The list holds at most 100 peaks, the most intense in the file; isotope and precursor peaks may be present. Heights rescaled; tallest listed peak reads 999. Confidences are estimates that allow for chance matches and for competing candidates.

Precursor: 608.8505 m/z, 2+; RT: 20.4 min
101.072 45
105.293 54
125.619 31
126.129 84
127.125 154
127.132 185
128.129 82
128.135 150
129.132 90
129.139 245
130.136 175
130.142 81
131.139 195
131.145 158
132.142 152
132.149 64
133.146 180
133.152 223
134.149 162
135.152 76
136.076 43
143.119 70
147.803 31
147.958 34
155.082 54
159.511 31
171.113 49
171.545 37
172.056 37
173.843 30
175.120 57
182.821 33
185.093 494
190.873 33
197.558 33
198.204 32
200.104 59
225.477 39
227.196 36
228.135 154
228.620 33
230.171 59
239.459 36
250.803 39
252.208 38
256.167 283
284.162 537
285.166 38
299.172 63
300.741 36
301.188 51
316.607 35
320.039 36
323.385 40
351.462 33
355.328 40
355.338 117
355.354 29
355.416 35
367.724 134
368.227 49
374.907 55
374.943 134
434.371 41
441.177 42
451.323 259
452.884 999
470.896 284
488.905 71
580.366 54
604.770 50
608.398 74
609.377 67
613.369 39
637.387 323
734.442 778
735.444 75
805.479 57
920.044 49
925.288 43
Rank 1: (ac)-AAVQAPGEK(tmtpro)
Reliability: almost certain
Other contenders: -
Mods: acetylation on the N-terminus and a TMTpro tag on K9
Molecular formula: C47[13C]7H90N12[15N]2O17
Theoretical neutral mass: 1215.6784 Da
Mass error: +6.6 ppm
Cleavages seen: 7 of 8
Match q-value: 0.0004
Neutral mass: 1215.686 Da
Stretches of unproven order: A1-A2
Identified fragments: y4 = 734.442; b3 = 284.162; b2 = 185.093; y3 = 637.387; a3 = 256.167; y1 = 451.323; tag reporter = 129.139; tag reporter = 133.152; tag reporter = 131.139; tag reporter = 127.132; tag reporter = 133.146; tag reporter = 130.136; tag reporter = 134.149; tag reporter = 131.145; tag reporter = 127.125; int. VQ = 228.135; tag reporter = 132.142; tag reporter = 128.135; y4²⁺ = 367.724; tag reporter = 129.132; tag reporter = 126.129; tag reporter = 128.129; tag reporter = 130.142; tag reporter = 135.152; y4 M+1 = 735.444; int. AV-CO = 143.119; tag reporter = 132.149; int. AVQ = 299.172; int. QA = 200.104; y5 = 805.479; int. PG = 155.082; y2 = 580.366; y4²⁺ M+1 = 368.227; int. AV = 171.113; Imm-Q = 101.072; b3 M+1 = 285.166

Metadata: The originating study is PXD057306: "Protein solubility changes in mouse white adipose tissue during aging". The origin of the sample is Mus musculus. Protease: trypsin. Setup: Q Exactive HF, HCD.